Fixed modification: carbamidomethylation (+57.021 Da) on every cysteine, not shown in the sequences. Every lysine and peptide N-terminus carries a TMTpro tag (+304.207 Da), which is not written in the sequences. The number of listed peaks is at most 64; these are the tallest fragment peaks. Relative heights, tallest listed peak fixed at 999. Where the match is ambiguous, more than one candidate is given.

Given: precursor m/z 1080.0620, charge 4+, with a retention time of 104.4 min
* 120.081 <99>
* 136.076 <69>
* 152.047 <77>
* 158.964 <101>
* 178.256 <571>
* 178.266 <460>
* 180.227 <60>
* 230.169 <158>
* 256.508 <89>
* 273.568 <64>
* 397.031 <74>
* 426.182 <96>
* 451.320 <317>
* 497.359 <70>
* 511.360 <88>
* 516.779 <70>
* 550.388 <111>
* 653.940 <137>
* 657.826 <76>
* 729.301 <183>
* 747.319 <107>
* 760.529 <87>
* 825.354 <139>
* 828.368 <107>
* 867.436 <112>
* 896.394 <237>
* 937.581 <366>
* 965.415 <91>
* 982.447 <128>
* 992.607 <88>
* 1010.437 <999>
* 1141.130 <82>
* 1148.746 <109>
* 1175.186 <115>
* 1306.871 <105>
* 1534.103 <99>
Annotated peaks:
| m/z | ion |
|---|---|
| 451.320 | y1 +K |
| 550.388 | y2 +V |
| 1306.871 | y6 |
| 653.940 | y6^2 |
| 937.581 | y11^2 |
| 1175.186 | y15^2 |
| 825.354 | b4 |
| 896.394 | b5 +A |
| 1010.437 | b6 +N |
| 992.607 | y12-H2O^2 |
| 982.447 | a6 |
| 426.182 | internal PPAC |
| 120.081 | Imm-F |
| 136.076 | Imm-Y |
Interpretation: CCAEANPPACYGTVLAEFQPLVEEPKNLVK
Match confidence: 90%
Competing matches: none
Modifications: only the fixed ones
Formula: C173[13C]21H309N41[15N]6O56S3
Monoisotopic mass: 4316.2465 Da
Mass error: -6.4 ppm
Bond coverage: 8 of 29
Source protein: Albumin (Alb, P07724)
Position in protein: 384-413
Species: Mus musculus
Stretches of unproven order: C1-E4, P7-L15, A16-Q19, P20-E24, P25-L28

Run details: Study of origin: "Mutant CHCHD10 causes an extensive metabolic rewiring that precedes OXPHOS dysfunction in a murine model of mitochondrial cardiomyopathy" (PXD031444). Sampled organism(s): Mus musculus. Experimental condition: material: heart. The protease here was trypsin. Fragmentation was carried out by HCD, with Orbitrap Fusion Lumos as the instrument.